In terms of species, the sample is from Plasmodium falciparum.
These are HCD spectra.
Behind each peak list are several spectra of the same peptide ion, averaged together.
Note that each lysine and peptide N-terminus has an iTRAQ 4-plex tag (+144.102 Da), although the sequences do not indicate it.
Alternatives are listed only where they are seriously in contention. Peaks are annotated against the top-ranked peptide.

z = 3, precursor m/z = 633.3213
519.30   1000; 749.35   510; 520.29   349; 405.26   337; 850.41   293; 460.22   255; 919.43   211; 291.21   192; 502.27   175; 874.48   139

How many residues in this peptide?
Its length is 14 residues.

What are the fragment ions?
y(1) (291.21), y(2) (405.26), y(3) (519.30), y(6) (874.48), b(3) (520.29), b(5) (749.35), b(6) (850.41), b(3)-H2O (502.27), b(7)-H2O (919.43)

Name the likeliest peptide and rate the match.
FVENDTSSNQLNNK (confident, 99%)